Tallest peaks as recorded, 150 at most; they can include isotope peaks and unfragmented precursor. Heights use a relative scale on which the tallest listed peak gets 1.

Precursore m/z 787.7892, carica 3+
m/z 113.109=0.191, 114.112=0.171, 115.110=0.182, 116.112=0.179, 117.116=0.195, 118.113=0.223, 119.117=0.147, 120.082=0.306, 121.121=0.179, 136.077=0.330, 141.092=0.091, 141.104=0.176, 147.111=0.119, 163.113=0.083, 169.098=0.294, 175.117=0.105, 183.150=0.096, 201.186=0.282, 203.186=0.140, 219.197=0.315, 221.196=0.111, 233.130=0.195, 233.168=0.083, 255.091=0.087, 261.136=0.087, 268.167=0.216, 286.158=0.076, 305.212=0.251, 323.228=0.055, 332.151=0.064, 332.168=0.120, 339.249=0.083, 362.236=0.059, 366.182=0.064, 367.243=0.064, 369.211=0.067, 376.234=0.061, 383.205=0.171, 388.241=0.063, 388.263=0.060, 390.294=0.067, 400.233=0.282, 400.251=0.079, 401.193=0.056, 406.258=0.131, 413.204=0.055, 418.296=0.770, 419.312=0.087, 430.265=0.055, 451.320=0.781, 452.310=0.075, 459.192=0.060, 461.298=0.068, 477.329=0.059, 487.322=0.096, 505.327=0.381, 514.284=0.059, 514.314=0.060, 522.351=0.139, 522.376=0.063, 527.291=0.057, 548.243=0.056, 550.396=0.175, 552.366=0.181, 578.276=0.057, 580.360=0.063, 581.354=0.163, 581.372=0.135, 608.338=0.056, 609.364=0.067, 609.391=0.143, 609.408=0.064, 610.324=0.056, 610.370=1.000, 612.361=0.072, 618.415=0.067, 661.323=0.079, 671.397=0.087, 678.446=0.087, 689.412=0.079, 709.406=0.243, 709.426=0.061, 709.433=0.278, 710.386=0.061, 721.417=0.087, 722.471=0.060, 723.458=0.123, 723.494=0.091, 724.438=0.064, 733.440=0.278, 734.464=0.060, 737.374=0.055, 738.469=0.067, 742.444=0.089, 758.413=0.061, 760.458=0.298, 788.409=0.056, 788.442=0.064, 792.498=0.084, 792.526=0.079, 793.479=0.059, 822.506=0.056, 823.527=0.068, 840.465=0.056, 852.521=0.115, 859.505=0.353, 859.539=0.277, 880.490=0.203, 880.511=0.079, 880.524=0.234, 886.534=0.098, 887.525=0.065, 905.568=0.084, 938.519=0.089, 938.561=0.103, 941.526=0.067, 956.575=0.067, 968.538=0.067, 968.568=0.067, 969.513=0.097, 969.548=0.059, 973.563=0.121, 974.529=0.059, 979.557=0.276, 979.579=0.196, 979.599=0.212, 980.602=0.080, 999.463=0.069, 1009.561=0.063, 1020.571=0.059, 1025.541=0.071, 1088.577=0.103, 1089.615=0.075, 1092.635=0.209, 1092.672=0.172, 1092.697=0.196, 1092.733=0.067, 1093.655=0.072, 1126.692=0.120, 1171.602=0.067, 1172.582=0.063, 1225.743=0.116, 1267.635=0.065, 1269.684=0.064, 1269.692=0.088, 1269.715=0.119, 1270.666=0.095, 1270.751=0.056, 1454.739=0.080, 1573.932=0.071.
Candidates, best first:
- (itraq8)-LTVN(deam)FVLPYASELSAK(itraq8) (prob. 99%)
PTMs: an iTRAQ 8-plex tag on the N-terminus, deamidation on N4 and an iTRAQ 8-plex tag on K16; Theoretical neutral mass: 2360.3453 Da; Backbone bonds with an ion: 11 of 15; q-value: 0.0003; Order taken from the database: T2-V3, P8-A10, S11-E12
What each peak is: 451.32 y1, 522.35 y2, 609.39 y3, 722.47 y4, 938.56 y6, 1269.69 y9, 418.30 b1, 618.42 b3, 733.44 b4, 880.51 b5, 979.58 b6, 1092.67 b7, 505.33 y2-NH3, 852.52 a5, 661.32 internal PYASEL, 136.08 immonium Y, 305.21 cleaved tag, 113.11 tag reporter, 114.11 tag reporter, 115.11 tag reporter, 116.11 tag reporter, 117.12 tag reporter, 118.11 tag reporter, 119.12 tag reporter, 121.12 tag reporter

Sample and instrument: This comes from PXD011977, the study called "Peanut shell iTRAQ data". The sample derives from Arachis hypogaea. Sample conditions: run type: fraction series; material: shell; extract: high-pH reversed-phase peptide fraction; itraq channels: mixed treatment conditions. The protease used was trypsin. What were the spectra measured on? TripleTOF 5600.